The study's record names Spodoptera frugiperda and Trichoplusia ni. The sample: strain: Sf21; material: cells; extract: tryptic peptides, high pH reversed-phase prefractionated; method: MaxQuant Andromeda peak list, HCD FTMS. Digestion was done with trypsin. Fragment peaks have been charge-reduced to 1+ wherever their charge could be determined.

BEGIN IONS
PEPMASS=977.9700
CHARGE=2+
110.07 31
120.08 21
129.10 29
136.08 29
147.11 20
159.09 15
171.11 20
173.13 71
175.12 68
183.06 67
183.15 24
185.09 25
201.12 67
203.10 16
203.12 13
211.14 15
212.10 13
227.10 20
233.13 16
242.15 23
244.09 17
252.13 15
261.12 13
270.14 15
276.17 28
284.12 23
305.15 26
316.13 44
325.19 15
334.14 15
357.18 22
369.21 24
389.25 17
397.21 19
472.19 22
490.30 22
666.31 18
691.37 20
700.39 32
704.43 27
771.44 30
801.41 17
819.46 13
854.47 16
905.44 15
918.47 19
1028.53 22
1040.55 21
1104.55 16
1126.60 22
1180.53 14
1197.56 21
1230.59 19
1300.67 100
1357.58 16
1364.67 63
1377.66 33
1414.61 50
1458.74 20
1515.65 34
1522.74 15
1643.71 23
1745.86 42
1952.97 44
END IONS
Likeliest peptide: TTMVGTPYWM[Oxidation]APEVVTR, 99%
Mods: oxidation on M10; Mass error: -3.8 ppm; Bonds covered: 10 of 16
Assigned peaks:
136.08  Y immonium
159.09  W immonium
175.12  y1
185.09  b2-H2O
203.10  b2
276.17  y2
316.13  b3-H2O
334.14  b3
397.21  internal APEV
700.39  y6
771.44  y7
854.47  y8-CH4SO
918.47  y8
1040.55  y9-CH4SO
1104.55  y9
1300.67  y11-CH4SO
1364.67  y11
1458.74  y13-CH4SO
1522.74  y13